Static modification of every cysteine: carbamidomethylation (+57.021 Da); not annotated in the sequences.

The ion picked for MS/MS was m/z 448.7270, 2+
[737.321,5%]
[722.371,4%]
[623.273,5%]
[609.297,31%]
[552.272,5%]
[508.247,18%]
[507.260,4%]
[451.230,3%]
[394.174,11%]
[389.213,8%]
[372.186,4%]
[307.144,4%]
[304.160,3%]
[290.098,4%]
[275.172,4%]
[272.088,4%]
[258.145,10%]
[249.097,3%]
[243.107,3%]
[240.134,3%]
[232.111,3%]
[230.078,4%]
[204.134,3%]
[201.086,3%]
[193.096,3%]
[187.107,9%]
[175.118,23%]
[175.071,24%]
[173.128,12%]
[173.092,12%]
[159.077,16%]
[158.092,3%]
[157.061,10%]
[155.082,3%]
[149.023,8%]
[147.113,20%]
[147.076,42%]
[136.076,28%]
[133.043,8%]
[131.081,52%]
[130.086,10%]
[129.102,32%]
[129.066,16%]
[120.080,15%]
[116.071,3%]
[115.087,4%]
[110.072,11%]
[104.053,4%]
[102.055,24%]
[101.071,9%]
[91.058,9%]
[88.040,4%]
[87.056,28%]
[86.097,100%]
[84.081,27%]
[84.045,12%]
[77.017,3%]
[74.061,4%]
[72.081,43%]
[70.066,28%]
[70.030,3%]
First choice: SSLGYNQK
ID confidence: high, 99%
Other contenders: none found
Monoisotopic mass: 895.4399 Da | Error: -0.6 ppm | Explained intensity: 53% | Order not fixed by the main ion series: none
Fragment annotation: 84.045 is imm(Q-NH3), 84.081 is imm(K-NH3), 86.097 is imm(L/I), 87.056 is imm(N), 101.071 is imm(Q), 129.102 is y1-H2O, 130.086 is y1-NH3, 136.076 is imm(Y), 147.076 is a2, 147.113 is y1, 157.061 is b2-H2O, 175.071 is b2, 258.145 is y2-NH3, 275.172 is y2, 372.186 is y3-NH3, 389.213 is y3, 508.247 is b5, 552.272 is y4, 609.297 is y5, 722.371 is y6

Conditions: The sample was obtained from Glycine max. Conditions of this sample: material: leaf; setting: growth chamber, vermiculite; time: 28 days after planting. The peptides result from digestion with trypsin. The experiment used Q Exactive HF as its mass spectrometer.